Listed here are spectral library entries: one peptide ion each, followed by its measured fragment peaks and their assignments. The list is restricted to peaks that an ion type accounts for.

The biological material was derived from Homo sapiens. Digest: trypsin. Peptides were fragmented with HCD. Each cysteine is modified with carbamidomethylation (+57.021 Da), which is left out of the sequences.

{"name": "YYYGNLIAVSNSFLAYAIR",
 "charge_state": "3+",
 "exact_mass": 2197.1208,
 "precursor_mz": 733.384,
 "moz": [120.081,136.076,143.118,157.134,158.092,171.112,175.119,185.129,199.181,202.082,207.113,227.175,228.134,235.108,271.178,285.157,288.202,299.139,306.145,327.133,335.135,359.239,522.304,593.341,706.425,757.317,774.344,853.494,940.527,1141.603],
 "height": [69,100,14,10,10,9,63,8,8,11,11,7,9,11,11,10,14,42,7,16,12,9,25,44,33,7,8,19,11,16],
 "annotation": ["immonium F","immonium Y","internal AV-CO","internal IA-CO","y1-NH3","internal AV","y1","internal IA","internal LI-CO","internal SN","internal SF-CO","internal LI","internal NL","internal SF","y2-NH3","internal GNL","y2","a2","internal AYA","b2","internal YGN","y3","y4","y5","y6","b6-NH3","b6","y7","y8","y10"]}
Estimated probability: 0.99

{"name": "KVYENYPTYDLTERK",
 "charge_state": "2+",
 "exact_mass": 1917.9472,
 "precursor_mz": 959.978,
 "moz": [129.102,136.075,210.161,228.170,265.117,293.112,303.212,363.237,373.222,391.232,407.154,492.282,520.276,533.302,570.216,617.292,634.320,646.385,761.411,779.370,780.350,797.379,846.393,886.914,887.421,895.934,924.477,950.969,951.469,1025.508,1104.552,1105.553,1122.573,1273.575,1285.634,1399.678,1528.726,1529.716,1674.758,1691.791,1790.828],
 "height": [33,6,2,2,2,7,8,3,2,3,16,3,9,3,8,13,2,25,3,6,10,21,19,3,8,19,3,10,29,6,3,3,100,6,25,20,11,13,2,12,3],
 "annotation": ["y1-H2O","immonium Y","b2-H2O","b2","internal TY","internal YE","y2","a3","b3-H2O","b3","internal YEN","a4","b4","y4","internal YENY","b5-NH3","b5","y5","y6","b6-H2O","b6-NH3","b6","y13^2","b14^2","y14-NH3^2","y14^2","y7","precursor-H2O^2","precursor-NH3^2","y8","y9-H2O","y9-NH3","y9","b10","y10","y11","y12","y12+i","y13-NH3","y13","y14"]}
Estimated probability: 0.99